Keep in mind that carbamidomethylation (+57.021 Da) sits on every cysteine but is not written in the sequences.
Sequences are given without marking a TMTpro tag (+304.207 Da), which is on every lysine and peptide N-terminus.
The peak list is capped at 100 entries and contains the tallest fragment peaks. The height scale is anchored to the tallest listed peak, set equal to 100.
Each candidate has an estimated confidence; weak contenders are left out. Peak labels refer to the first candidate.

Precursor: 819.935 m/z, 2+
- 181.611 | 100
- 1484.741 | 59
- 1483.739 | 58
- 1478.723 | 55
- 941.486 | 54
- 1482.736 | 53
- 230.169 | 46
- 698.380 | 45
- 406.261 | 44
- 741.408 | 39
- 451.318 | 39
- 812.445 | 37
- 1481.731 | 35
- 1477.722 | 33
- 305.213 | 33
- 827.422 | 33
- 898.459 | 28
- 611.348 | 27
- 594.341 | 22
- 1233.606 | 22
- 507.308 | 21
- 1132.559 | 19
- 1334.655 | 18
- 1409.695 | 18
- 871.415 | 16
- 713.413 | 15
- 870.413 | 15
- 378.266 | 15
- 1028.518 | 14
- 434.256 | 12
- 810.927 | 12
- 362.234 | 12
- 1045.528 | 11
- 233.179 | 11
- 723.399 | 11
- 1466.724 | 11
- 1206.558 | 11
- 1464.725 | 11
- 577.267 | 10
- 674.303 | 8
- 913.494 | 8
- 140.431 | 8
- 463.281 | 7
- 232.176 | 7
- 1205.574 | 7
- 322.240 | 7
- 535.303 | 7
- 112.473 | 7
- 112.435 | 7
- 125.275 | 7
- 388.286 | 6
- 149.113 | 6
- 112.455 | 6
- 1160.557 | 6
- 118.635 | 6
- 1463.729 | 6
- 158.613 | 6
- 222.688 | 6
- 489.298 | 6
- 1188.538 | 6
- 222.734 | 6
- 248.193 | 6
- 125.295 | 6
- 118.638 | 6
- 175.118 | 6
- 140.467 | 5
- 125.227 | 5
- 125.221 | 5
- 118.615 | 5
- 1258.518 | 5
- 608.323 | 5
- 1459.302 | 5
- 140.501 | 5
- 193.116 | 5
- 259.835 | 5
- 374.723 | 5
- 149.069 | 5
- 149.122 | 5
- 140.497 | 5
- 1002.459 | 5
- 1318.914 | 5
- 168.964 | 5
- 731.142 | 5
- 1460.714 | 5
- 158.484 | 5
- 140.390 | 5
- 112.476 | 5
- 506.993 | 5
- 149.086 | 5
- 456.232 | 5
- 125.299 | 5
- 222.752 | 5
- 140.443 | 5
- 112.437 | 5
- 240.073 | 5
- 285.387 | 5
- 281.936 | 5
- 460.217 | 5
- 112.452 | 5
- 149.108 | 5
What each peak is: 451.32: y(1) +K | 611.35: y(2) +C | 698.38: y(3) +S | 827.42: y(4) +E | 898.46: y(5) +A | 1045.53: y(6) +F | 1132.56: y(7) +S | 1233.61: y(8) +T | 406.26: b(1) +T | 507.31: b(2) +T | 594.34: b(3) +S | 741.41: b(4) +F | 812.45: b(5) +A | 941.49: b(6) +E | 1028.52: b(7) +S | 1188.54: b(8) +C | 489.30: b(2)-H2O | 723.40: b(4)-H2O | 378.27: a(1) | 713.41: a(4) | 913.49: a(6) | 1160.56: a(8) | 810.93: precursor-H2O(2+) | 305.21: intact tag
Peptide matches:
* TTSFAESCK, probability 99%
Mods: only the fixed ones
Elemental formula: C58[13C]14H117N13[15N]4O23S
Monoisotopic mass: 1637.8580 Da
Taxon: Homo sapiens
Observed mass: 1637.855 Da

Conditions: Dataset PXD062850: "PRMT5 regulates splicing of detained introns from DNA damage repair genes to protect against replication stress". The sample was sourced from Homo sapiens. Experimental condition: material: Merkel cell carcinoma cells. Enzyme: trypsin. The instrument was Orbitrap Eclipse, and the fragmentation method was HCD.